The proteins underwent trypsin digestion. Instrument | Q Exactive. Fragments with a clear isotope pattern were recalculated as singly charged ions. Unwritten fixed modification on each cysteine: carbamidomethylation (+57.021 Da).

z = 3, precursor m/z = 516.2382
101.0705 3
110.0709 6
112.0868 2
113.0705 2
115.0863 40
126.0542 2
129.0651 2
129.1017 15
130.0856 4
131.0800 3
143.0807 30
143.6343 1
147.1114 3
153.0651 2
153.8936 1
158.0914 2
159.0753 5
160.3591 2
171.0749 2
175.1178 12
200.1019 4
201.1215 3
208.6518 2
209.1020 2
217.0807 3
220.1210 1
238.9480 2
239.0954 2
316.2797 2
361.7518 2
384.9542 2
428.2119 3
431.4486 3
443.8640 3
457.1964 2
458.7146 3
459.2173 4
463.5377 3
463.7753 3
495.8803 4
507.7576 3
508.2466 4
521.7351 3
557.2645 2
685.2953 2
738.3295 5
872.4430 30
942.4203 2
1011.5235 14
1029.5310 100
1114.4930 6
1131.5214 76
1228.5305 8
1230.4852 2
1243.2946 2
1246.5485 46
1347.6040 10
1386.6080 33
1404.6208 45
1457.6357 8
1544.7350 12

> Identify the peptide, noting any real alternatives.
AAGTDGSDFQHRER
Estimated confidence: 99%

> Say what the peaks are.
y1 +R at 175.1178 | y6 at 872.4430 | y9 +GSD at 1131.5214 | y10 +D at 1246.5485 | y11 +T at 1347.6040 | y12 +G at 1404.6208 | y13^2+ +A at 738.3295 | b2 +AA at 143.0807 | b3 +G at 200.1019 | y1-17 at 158.0914 | y6-17^2+ at 428.2119 | y9-17 at 1114.4930 | y9-18^2+ at 557.2645 | y10-18 at 1228.5305 | y12-18 at 1386.6080 | y13-18 at 1457.6357 | a2 at 115.0863 | AG internal at 129.0651 | GT-28 internal at 131.0800 | GT internal at 159.0753 | TD internal at 217.0807 | immonium Q at 101.0705 | immonium H at 110.0709 | immonium R-17 at 112.0868